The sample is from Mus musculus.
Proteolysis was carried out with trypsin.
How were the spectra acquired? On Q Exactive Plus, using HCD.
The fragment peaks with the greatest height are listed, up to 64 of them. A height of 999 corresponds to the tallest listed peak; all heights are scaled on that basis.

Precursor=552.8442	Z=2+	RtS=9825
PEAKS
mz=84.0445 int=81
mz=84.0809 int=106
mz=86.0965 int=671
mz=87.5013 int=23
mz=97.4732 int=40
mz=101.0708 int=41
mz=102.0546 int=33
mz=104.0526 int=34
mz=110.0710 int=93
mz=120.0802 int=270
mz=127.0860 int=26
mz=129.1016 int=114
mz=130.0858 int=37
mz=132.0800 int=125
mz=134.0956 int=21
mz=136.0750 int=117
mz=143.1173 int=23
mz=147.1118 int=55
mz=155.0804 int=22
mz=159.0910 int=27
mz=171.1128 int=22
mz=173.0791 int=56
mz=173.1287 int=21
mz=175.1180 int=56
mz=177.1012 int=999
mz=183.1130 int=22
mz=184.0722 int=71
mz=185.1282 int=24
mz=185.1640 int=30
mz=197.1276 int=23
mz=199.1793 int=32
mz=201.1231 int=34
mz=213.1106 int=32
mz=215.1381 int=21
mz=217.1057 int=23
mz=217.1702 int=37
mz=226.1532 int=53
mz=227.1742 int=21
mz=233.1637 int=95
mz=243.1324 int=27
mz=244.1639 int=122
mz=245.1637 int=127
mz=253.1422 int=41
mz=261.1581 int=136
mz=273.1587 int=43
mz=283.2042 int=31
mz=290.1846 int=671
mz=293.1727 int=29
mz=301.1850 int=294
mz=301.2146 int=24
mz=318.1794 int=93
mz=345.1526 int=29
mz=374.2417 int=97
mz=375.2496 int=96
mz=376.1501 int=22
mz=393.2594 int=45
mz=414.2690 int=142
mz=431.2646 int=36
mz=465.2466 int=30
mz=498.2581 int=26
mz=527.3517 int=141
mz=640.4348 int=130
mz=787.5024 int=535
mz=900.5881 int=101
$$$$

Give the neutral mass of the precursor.
The m/z less the proton mass (1.00728), all multiplied by 2, is 1103.674 Da.

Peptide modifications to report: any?
Yes (carbamidomethylation on the N-terminus).

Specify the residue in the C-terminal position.
K, lysine.

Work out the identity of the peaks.
immonium K-NH3 (84.0809); immonium L/I (86.0965); immonium F (120.0802); int. GP-CO (127.0860); y1-H2O (129.1016); y1-NH3 (130.0858); int. LG-CO (143.1173); y1 (147.1118); int. GP (155.0804); int. LG (171.1128); a1 (177.1012); int. IL-CO (199.1793); y2-H2O (226.1532); int. IL (227.1742); int. LF-CO (233.1637); y2 (244.1639); int. LF (261.1581); a2 (290.1846); y3 (301.1850); b2 (318.1794); int. LFI (374.2417); y4 (414.2690); b3 (465.2466); y5 (527.3517); y6 (640.4348); y7 (787.5024); y8 (900.5881)

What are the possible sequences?
#1 [+57.0215]-FLFILLGPK: strong, 85%

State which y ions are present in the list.
y1, y2, y3, y4, y5, y6, y7 and y8.